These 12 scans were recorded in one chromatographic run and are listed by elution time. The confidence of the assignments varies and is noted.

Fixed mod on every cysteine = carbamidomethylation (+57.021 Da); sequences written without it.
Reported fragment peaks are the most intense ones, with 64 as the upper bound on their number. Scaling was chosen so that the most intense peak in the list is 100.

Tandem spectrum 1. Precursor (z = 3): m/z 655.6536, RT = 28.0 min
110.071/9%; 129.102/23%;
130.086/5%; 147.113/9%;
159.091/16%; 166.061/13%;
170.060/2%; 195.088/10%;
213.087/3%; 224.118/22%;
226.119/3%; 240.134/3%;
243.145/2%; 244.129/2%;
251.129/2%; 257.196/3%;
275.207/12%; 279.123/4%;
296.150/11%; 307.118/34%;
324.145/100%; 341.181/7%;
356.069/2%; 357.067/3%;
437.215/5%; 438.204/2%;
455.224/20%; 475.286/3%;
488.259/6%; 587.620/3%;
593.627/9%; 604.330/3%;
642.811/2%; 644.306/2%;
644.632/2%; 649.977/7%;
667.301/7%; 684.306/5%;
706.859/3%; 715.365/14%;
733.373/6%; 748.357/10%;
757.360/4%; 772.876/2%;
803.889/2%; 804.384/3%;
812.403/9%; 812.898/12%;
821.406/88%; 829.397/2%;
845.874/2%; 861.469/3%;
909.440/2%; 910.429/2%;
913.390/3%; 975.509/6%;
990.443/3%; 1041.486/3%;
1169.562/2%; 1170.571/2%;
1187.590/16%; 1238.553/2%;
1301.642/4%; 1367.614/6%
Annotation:
ion	m/z
y1	147.113
y2	275.207
y4	475.286
y5	604.330
y6	733.373
y7	861.469
y8	975.509
y8(2+)	488.259
y10	1187.590
y11	1301.642
y12(2+)	715.365
y13(2+)	772.876
y14(2+)	821.406
y15(3+)	593.627
b2	324.145
b8	990.443
b14(2+)	845.874
y1-H2O	129.102
y1-NH3	130.086
y2-H2O	257.196
y10-NH3	1170.571
y11-NH3(2+)	642.811
y12-NH3(2+)	706.859
y14-H2O(2+)	812.403
y14-NH3(2+)	812.898
a2	296.150
prec-NH3(3+)	649.977
int. PD	213.087
int. KN	243.145
int. DK	244.129
int. PDK	341.181
int. PDKN	455.224
int. PDKNPD	667.301
imm H	110.071
imm W	159.091
Best candidate: WHPDKNPDNKEEAEKK 0.99
Matched intensity: 73% | Bonds covered: 13 of 15 | Precursor neutral mass: 1963.939 Da | Stretches of unproven order: P7-D8, A13-E14

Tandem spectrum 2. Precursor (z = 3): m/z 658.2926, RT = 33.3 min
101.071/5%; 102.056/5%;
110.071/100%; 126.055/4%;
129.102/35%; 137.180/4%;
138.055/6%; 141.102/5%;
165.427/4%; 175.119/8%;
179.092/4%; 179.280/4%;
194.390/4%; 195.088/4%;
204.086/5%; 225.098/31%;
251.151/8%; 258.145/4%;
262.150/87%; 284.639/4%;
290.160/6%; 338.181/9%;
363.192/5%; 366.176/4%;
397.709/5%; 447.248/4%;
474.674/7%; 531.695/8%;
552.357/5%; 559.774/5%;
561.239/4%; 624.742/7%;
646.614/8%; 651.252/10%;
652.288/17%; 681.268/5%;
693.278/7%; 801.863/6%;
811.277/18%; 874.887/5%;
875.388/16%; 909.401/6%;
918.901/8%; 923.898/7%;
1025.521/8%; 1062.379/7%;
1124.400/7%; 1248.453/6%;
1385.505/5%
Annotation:
ion	m/z
y1	175.119
y2	262.150
y5	651.252
y6	811.277
y7(2+)	474.674
y8	1062.379
y8(2+)	531.695
y10(2+)	624.742
y11(2+)	693.278
y14(2+)	874.887
b2	225.098
b3	338.181
b6(2+)	363.192
b9	1025.521
y15-H2O(2+)	909.401
b7-H2O(2+)	397.709
b8-H2O(2+)	447.248
prec-H2O(3+)	652.288
int. LH	251.151
imm H	110.071
Best candidate: HSLHLHSVNHCNCN[Deamidated]SR 0.95
Matched intensity: 65% | Bonds covered: 10 of 15 | Precursor neutral mass: 1971.856 Da | Stretches of unproven order: H1-S2, H4-L5, S7-V8, N12-N14

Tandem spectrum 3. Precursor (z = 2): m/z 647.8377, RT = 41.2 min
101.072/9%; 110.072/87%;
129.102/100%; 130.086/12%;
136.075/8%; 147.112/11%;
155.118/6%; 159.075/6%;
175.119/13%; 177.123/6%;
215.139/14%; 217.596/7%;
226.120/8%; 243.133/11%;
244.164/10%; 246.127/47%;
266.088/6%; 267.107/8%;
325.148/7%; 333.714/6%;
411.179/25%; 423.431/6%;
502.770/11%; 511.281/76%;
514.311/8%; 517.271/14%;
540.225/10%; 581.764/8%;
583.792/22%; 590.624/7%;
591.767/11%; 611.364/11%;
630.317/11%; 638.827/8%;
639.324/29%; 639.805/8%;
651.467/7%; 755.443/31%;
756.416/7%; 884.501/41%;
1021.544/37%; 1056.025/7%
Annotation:
ion	m/z
y1	147.112
y2	244.164
y4	514.311
y6	755.443
y7	884.501
y8	1021.544
y8(2+)	511.281
b3	411.179
b4	540.225
y1-H2O	129.102
y1-NH3	130.086
y8-NH3(2+)	502.770
a2	246.127
prec-H2O(2+)	638.827
prec-NH3(2+)	639.324
int. HE	267.107
imm Q	101.072
imm H	110.072
Best candidate: CIHEQLNRPK 0.99
Matched intensity: 72% | Bonds covered: 6 of 9 | Precursor neutral mass: 1293.661 Da | Stretches of unproven order: C1-I2, Q5-L6, N7-R8

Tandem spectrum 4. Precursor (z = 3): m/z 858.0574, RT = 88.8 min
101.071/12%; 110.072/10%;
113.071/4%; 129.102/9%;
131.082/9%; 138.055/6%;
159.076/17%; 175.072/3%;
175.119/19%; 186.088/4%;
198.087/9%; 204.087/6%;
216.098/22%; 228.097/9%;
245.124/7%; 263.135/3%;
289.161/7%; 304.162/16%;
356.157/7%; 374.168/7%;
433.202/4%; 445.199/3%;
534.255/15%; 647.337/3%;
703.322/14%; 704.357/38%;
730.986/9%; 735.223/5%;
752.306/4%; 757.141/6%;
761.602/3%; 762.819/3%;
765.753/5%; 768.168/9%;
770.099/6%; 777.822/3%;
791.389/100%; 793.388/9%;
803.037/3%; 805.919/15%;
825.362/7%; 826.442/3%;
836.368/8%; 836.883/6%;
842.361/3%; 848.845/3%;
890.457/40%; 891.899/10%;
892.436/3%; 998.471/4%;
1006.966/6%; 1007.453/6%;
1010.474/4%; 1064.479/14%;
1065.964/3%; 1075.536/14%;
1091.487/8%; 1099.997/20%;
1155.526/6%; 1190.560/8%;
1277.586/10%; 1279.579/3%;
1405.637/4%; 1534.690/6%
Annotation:
ion	m/z
y1	175.119
y2	304.162
y3	433.202
y4	534.255
y5	647.337
y6	704.357
y7	791.389
y8	890.457
y10	1075.536
y11	1190.560
y12	1277.586
y13	1405.637
y13(2+)	703.322
y14	1534.690
y18(2+)	1006.966
y19(2+)	1064.479
y20(2+)	1099.997
b2	159.076
b4	374.168
b5	445.199
b15(2+)	777.822
y16-NH3(2+)	891.899
y20-NH3(2+)	1091.487
y21-NH3(2+)	1155.526
b3-H2O	228.097
b4-H2O	356.157
a2	131.082
int. SS	175.072
int. GQ	186.088
int. SQ-H2O	198.087
int. SQ	216.098
imm Q	101.071
imm H	110.072
Best candidate: ASSQAN[Deamidated]NVQHEQSDGQVSGLTEER 0.55; ASSQANN[Deamidated]VQHEQSDGQVSGLTEER 0.30; ASSQANNVQ[Deamidated]HEQSDGQVSGLTEER 0.10
The doubt is over which residue is modified.
Precursor neutral mass: 2571.150 Da

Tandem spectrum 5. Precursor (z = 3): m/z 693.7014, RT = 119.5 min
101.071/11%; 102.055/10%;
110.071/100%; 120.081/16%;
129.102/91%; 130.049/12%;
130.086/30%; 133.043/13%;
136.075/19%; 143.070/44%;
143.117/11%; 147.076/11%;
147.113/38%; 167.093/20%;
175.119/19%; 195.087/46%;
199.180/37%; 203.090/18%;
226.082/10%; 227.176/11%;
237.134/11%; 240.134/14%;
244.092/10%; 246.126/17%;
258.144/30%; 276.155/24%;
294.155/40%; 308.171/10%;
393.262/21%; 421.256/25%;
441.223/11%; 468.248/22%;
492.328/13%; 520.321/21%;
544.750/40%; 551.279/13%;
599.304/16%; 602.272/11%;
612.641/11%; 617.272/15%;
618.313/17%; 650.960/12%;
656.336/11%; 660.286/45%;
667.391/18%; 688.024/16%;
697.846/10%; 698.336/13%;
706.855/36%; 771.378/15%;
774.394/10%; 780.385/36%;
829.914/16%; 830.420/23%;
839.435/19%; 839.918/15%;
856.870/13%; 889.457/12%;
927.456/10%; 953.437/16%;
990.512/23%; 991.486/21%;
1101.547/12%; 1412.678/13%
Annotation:
ion	m/z
y1	147.113
y2	276.155
y7	889.457
y8	990.512
y12	1412.678
y12(2+)	706.855
y13(2+)	780.385
y14(2+)	829.914
y15(3+)	599.304
y16(3+)	618.313
b2	227.176
b4	421.256
b5	520.321
b6	667.391
y1-H2O	129.102
y1-NH3	130.086
y2-H2O	258.144
y12-H2O(2+)	697.846
y12-NH3(2+)	698.336
y13-H2O(2+)	771.378
a2	199.180
a4	393.262
a5	492.328
prec-NH3(3+)	688.024
int. GHV	294.155
int. LGH	308.171
int. GHVF	441.223
imm E	102.055
imm H	110.071
imm F	120.081
y14(2+) M+1	830.420
Best candidate: LLGHVFPSTHTENELKEK 0.90
Matched intensity: 58% | Bonds covered: 9 of 17 | Precursor neutral mass: 2078.082 Da | Stretches of unproven order: P7-H10, E12-K16

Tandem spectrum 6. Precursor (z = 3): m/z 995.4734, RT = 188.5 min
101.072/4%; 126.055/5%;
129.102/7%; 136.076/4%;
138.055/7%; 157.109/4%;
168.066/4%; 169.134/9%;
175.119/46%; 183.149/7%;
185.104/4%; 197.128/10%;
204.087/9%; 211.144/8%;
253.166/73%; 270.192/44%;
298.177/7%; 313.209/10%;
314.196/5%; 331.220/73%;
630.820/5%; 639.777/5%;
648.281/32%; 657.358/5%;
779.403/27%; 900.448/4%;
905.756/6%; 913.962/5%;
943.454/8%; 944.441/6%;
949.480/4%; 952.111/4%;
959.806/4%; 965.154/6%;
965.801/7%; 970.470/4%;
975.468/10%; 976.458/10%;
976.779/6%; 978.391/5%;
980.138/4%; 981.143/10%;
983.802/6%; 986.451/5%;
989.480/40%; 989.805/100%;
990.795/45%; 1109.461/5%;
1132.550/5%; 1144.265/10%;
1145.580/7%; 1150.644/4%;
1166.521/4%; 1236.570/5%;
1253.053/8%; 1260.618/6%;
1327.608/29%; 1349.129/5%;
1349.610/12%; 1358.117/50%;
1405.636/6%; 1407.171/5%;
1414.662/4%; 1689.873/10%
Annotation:
ion	m/z
y1	175.119
y2	331.220
y10(2+)	648.281
y18(2+)	1109.461
y21(2+)	1253.053
y23(2+)	1358.117
b2	270.192
b15	1689.873
b16(2+)	913.962
b19(2+)	1132.550
b23(2+)	1327.608
b24(2+)	1405.636
y1-H2O	157.109
y2-H2O	313.209
y2-NH3	314.196
y8-NH3	978.391
y10-NH3(2+)	639.777
y23-H2O(2+)	1349.129
y23-NH3(2+)	1349.610
b2-NH3	253.166
prec-H2O(3+)	989.480
prec-NH3(3+)	989.805
int. PI-CO	183.149
int. PI	211.144
int. PIS	298.177
imm Q	101.072
imm Y	136.076
Best candidate: IRPISSIGQVQSYMEHYCNSSTDRR 0.90
Matched intensity: 68% | Bonds covered: 8 of 24 | Precursor neutral mass: 2983.398 Da | Stretches of unproven order: I1-R2, P3-I4, S5-I7, G8-E15, Y17-N19, S20-D23

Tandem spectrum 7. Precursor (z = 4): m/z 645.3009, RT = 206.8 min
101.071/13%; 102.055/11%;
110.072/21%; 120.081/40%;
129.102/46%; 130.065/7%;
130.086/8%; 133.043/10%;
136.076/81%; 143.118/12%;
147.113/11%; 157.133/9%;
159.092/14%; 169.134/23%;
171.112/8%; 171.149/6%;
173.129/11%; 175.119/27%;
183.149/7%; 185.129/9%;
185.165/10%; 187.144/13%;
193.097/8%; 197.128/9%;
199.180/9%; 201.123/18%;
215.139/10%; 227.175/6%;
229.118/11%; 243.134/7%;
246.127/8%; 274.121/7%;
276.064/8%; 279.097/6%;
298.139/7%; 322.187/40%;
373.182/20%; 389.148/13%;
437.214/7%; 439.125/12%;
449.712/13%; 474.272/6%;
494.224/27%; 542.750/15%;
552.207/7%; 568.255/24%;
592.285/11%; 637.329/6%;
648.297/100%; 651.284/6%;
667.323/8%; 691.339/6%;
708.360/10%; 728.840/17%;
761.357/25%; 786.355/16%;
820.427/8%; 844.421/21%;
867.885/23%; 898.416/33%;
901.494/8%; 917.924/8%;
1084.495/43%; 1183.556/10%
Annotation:
ion	m/z
y1	175.119
y6	761.357
y7	898.416
y7(2+)	449.712
y8	1084.495
y8(2+)	542.750
y9	1183.556
y9(2+)	592.285
y11(2+)	728.840
y12(2+)	786.355
y13(2+)	867.885
b4	494.224
b6	648.297
b7(2+)	373.182
b8	844.421
int. PV-CO	169.134
int. PV	197.128
int. EV-CO	201.123
int. EV	229.118
int. CL-CO	246.127
int. CL	274.121
int. DC	276.064
int. YD	279.097
int. DCL	389.148
int. YDC	439.125
int. YDCL	552.207
imm E	102.055
imm H	110.072
imm C(cam)	133.043
imm Y	136.076
imm W	159.092
Best candidate: KYSDPGPVYDCLVWHDGEVWR 0.99
Matched intensity: 62% | Bonds covered: 11 of 20 | Precursor neutral mass: 2577.174 Da | Stretches of unproven order: K1-D4, P5-G6, C11-L12, D16-W20

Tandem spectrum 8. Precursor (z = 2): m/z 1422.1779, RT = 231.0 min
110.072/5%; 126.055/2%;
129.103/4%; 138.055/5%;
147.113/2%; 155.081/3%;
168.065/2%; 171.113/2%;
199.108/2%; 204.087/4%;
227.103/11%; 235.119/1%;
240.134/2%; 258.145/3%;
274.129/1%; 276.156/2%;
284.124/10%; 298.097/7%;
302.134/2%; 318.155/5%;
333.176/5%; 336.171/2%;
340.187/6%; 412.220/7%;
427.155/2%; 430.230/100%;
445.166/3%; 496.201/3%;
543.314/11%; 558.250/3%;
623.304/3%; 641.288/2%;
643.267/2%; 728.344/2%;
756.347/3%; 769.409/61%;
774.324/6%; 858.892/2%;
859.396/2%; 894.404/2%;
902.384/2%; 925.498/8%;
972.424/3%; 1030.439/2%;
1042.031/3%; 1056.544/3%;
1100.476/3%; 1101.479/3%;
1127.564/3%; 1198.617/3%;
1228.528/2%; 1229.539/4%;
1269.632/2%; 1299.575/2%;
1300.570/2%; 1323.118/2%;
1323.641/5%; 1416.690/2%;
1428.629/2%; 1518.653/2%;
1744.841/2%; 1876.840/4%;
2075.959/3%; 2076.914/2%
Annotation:
ion	m/z
y1	147.113
y2	276.156
y3	333.176
y4	430.230
y5	543.314
y7	769.409
y9	925.498
y10	1056.544
y11	1127.564
y12	1198.617
y13	1269.632
y25(2+)	1323.118
b2	199.108
b3	336.171
b4	496.201
b5	643.267
b6	756.347
b8	972.424
b9	1100.476
b11	1228.528
b12	1299.575
b16(2+)	858.892
b17(2+)	894.404
y1-H2O	129.103
y2-H2O	258.145
y4-H2O	412.220
b3-H2O	318.155
a2	171.113
int. PG	155.081
int. PE	227.103
int. PH	235.119
int. PGE	284.124
int. HC	298.097
int. PEI	340.187
int. HCF	445.166
int. HCFL	558.250
int. PEIPGE	623.304
imm H	110.072
b16(2+) M+1	859.396
b9 M+1	1101.479
b12 M+1	1300.570
Best candidate: TPHCFLTDQGAAQFAAAMGVPEIPGEK 0.99
Matched intensity: 83% | Bonds covered: 20 of 26 | Precursor neutral mass: 2842.341 Da | Stretches of unproven order: T1-P2, T7-D8, G10-A11, Q13-F14, G19-V20, P21-E22

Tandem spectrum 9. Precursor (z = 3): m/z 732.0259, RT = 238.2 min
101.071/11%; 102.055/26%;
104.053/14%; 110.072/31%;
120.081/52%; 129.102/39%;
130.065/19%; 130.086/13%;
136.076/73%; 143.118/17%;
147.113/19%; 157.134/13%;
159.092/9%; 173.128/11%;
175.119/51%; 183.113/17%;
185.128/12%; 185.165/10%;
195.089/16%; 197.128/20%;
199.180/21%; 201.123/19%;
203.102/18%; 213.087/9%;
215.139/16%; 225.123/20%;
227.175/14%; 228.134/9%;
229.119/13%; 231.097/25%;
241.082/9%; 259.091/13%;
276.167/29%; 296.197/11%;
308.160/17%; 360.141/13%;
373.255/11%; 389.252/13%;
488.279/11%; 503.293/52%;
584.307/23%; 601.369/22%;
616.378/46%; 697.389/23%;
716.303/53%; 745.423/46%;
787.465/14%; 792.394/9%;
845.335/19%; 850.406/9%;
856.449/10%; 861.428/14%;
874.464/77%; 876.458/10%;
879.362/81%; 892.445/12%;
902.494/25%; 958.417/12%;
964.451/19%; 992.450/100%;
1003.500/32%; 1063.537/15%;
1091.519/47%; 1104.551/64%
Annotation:
ion	m/z
y1	175.119
y2	276.167
y3	389.252
y4	503.293
y5	616.378
y6	745.423
y7	874.464
y8	1003.500
y9	1104.551
y7-H2O	856.449
int. TEE	360.141
imm E	102.055
imm M	104.053
imm Y	136.076
Best candidate: [Acetyl]-MNGRVDYLVTEEEINLTR 0.90
Matched intensity: 34% | Bonds covered: 9 of 17 | Precursor neutral mass: 2193.056 Da | Stretches of unproven order: M1-V9

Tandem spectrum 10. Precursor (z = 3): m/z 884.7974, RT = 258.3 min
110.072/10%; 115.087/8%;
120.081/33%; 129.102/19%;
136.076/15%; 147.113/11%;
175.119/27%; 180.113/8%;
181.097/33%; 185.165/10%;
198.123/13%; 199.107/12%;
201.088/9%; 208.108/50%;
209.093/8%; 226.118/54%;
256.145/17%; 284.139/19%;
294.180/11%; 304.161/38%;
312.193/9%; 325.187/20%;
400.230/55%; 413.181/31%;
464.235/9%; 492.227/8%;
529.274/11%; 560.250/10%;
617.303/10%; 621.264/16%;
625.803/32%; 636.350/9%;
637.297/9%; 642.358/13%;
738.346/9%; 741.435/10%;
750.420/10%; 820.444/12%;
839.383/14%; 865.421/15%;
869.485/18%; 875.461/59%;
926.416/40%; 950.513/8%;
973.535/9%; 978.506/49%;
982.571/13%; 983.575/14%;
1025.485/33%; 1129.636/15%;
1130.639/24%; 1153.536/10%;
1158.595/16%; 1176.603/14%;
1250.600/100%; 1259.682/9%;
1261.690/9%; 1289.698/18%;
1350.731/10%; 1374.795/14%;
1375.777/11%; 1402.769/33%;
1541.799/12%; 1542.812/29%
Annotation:
ion	m/z
y1	175.119
y2	304.161
y5	637.297
y6	738.346
y7	839.383
y8	926.416
y9	1025.485
y10	1153.536
y11	1250.600
y11(2+)	625.803
b5	617.303
b7	865.421
b8	978.506
b10	1176.603
b11	1289.698
b12	1402.769
b13(2+)	750.420
b9-H2O(2+)	529.274
b10-H2O	1158.595
b11-H2O(2+)	636.350
a8	950.513
a11	1261.690
int. PT-H2O	181.097
int. PQ-CO	198.123
int. PT	199.107
int. PQ	226.118
int. TLP-H2O	294.180
int. TLP	312.193
int. PQV	325.187
imm F	120.081
Best candidate: SRLEMFTLPTLLPQVSTTFADER 0.99
Matched intensity: 54% | Bonds covered: 14 of 22 | Precursor neutral mass: 2651.370 Da | Stretches of unproven order: S1-M5, F6-T7, P9-T10, F19-D21

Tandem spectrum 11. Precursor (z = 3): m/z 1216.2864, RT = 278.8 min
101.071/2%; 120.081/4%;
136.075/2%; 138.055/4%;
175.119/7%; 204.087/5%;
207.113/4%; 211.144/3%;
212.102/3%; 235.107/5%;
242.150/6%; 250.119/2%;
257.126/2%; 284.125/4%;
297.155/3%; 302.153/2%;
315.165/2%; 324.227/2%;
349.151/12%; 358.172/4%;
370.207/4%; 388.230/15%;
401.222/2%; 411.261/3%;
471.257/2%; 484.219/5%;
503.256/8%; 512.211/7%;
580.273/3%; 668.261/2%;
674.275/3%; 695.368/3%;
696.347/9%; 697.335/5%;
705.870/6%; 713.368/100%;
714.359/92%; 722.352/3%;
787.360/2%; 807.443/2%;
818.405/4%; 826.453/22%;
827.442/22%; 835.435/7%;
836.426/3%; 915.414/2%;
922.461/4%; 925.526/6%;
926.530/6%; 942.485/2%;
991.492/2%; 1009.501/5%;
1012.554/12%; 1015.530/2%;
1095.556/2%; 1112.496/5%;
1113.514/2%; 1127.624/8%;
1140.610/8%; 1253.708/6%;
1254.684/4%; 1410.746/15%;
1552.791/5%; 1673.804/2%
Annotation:
ion	m/z
y1	175.119
y3	388.230
y6	713.368
y7	826.453
y8	925.526
y9	1012.554
y10	1140.610
y11	1253.708
b2	235.107
b3	349.151
b4	512.211
b6	722.352
b7	835.435
b8	922.461
b9	1009.501
y6-NH3	696.347
b7-NH3	818.405
b9-H2O	991.492
a2	207.113
a4	484.219
a7	807.443
int. PL	211.144
int. PN	212.102
int. IQ	242.150
int. QQ	257.126
int. QSV-H2O	297.155
int. QSV	315.165
int. PLL	324.227
int. TQQ	358.172
int. QQL	370.207
int. PLLS	411.261
int. QLTQ	471.257
int. PGDQFE	674.275
imm Q	101.071
imm F	120.081
imm Y	136.075
y8 M+1	926.530
Best candidate: SFNYPLLSSPGDQFEIQLTQQLQSVIPNNNVR 0.90
Matched intensity: 58% | Bonds covered: 15 of 31 | Precursor neutral mass: 3645.837 Da | Stretches of unproven order: S1-F2, P5-L6, P10-Q21, P27-N29, N30-V31

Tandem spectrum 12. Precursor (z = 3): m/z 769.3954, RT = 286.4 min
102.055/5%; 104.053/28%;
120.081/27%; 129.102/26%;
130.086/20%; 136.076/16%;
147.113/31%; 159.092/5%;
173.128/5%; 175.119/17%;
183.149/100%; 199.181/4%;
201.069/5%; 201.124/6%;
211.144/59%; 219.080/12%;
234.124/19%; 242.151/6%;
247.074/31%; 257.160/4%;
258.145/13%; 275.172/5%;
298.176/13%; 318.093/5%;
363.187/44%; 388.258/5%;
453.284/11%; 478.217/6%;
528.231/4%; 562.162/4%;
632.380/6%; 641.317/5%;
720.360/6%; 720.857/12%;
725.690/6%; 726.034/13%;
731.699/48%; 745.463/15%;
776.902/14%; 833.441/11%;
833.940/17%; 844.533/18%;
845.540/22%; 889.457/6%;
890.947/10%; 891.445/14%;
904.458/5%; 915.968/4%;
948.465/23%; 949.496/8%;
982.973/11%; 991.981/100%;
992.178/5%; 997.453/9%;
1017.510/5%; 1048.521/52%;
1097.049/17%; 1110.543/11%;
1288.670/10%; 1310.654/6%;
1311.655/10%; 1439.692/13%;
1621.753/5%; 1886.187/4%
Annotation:
ion	m/z
y1	147.113
y3	363.187
y4	478.217
y8	997.453
y9	1110.543
y11	1310.654
y12	1439.692
y12(2+)	720.360
y13(2+)	776.902
y14(2+)	833.441
y15(2+)	890.947
y16(2+)	948.465
y17(2+)	991.981
y18(2+)	1048.521
y19(2+)	1097.049
y19(3+)	731.699
b2	211.144
b6	641.317
y1-H2O	129.102
y1-NH3	130.086
y2-H2O	258.145
y17-H2O(2+)	982.973
a2	183.149
int. LS-CO	173.128
int. LS	201.124
int. PLS	298.176
int. SDD	318.093
int. PLSDD	528.231
imm E	102.055
imm F	120.081
y14(2+) M+1	833.940
y15(2+) M+1	891.445
y11 M+1	1311.655
Best candidate: LPLSDDLLESLLSRFEDSEK 0.99
Matched intensity: 70% | Bonds covered: 14 of 19 | Precursor neutral mass: 2305.164 Da | Stretches of unproven order: S10-L11, S13-E16, S18-E19

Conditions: The origin of the sample is Homo sapiens. Peptides were produced with trypsin as the protease. Fragmentation by HCD.